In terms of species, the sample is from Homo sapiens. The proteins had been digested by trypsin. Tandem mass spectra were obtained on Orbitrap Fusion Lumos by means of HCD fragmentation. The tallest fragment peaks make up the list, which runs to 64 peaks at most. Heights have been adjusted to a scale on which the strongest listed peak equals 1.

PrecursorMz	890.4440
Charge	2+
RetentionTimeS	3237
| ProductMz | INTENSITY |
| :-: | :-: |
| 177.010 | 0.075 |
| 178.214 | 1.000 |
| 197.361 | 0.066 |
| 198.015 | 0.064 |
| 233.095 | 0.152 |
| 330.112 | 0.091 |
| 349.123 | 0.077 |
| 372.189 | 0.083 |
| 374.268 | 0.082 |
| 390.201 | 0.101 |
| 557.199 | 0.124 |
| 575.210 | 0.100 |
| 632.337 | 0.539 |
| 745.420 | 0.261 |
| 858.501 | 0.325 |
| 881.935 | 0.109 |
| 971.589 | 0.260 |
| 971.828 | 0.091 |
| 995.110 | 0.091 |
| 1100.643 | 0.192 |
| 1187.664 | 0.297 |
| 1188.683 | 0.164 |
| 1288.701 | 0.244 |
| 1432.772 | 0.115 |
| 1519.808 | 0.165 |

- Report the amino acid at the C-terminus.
  Lysine, K.

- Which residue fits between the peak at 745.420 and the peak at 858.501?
  The spacing comes out at 113.081. That corresponds to leucine or isoleucine (L/I), residue mass 113.084.

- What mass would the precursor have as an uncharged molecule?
  1778.873 Da, from (m/z − 1.00728) × 2.

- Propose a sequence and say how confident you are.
  EMSGSTSELLIK[GG]ENK - 99%

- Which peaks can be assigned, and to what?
  632.337 y(4); 858.501 y(6); 1187.664 y(9); 745.420 y(5); 971.589 y(7); 1288.701 y(10); 1100.643 y(8); 1519.808 y(13); 233.095 a(2); 1432.772 y(12); 881.935 precursor-NH3++; 390.201 y(3); 575.210 b(6)-H2O; 330.112 b(3)-H2O; 372.189 y(3)-H2O

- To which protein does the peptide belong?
  E3 ubiquitin-protein ligase RAD18 (RAD18, Q9NS91), residues 140 to 154.

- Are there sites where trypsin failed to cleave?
  No missed cleavages.

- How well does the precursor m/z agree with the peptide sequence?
  By calculation the m/z is 890.4433, which means an error of +0.8 ppm.